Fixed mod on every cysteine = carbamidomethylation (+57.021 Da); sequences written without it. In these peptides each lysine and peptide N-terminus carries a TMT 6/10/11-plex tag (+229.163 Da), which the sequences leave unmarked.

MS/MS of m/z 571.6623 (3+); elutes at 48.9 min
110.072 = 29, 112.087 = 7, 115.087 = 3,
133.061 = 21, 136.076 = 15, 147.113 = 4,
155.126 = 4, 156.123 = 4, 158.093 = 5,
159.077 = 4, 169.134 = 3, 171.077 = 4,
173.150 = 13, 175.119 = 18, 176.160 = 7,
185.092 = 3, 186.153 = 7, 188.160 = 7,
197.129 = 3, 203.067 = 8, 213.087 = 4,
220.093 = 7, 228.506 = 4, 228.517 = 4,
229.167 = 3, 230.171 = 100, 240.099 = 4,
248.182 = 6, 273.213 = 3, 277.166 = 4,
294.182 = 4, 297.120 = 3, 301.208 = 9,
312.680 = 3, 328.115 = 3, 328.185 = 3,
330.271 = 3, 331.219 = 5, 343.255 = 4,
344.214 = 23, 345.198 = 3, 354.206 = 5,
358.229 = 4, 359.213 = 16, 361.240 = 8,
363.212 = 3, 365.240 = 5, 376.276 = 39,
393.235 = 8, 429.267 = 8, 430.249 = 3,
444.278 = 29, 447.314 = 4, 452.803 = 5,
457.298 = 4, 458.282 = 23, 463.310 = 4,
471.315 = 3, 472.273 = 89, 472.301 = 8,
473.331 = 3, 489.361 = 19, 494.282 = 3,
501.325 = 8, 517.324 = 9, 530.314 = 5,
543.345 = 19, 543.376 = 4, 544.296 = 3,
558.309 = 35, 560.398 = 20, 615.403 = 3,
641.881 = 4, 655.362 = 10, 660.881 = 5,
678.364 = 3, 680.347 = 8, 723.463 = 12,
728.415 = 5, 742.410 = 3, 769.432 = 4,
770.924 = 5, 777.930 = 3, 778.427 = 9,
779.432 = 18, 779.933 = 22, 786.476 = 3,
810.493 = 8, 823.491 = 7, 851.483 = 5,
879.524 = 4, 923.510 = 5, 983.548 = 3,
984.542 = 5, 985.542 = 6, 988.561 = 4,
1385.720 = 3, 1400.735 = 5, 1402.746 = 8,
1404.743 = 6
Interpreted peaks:
  230.171 whole tag
  376.276 y1+
  136.076 imm(Y)
  517.324 y5++
  680.347 b4+
  393.235 b1+
  660.881 y8++
  452.803 y4++
  365.240 a1+
  494.282 b2+
Putative peptide: YTADEGNKK (highly likely)
Modified residues: only the fixed ones
Formula: C67[13C]12H128N15[15N]3O23
Mass error: -3.7 ppm
Bonds covered: 5 of 8
Order not fixed by the main ion series: A3-D4, G6-K8

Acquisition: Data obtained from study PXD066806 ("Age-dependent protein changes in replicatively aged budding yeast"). This sample is of Saccharomyces cerevisiae origin. Recorded for this sample: strain: BY4743 (diploid); material: isolated nuclei. Protease used: trypsin. The data come from Q Exactive.